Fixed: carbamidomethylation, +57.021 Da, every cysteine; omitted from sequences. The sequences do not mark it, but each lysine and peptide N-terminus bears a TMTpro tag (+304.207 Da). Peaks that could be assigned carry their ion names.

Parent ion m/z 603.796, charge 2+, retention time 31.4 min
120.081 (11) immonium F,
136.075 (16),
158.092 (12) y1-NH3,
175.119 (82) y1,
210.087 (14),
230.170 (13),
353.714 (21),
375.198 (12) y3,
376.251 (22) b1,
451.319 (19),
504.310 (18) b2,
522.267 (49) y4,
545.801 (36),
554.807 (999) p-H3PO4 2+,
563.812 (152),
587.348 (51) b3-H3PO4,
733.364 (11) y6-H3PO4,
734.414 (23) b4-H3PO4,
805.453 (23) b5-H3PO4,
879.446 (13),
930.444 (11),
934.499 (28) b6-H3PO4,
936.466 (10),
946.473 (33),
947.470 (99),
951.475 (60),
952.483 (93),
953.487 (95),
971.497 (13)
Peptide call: AQT(ph)FAER (firm, 99%)
Modified residues: phosphorylation on T3; Molecular formula: C43[13C]7H81N12[15N]2O18P; Theoretical neutral mass: 1205.5766 Da; Explained intensity: 66%; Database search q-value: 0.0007; Order not fixed by the main ion series: A5-E6

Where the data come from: The biological source of the sample is Homo sapiens. Sample details: run type: fraction series; extract: Fe-NTA phosphopeptide enrichment; fraction: 19. The peptides come from proteins digested with trypsin. Peptides were fragmented with HCD and the spectra were recorded on Orbitrap Ascend.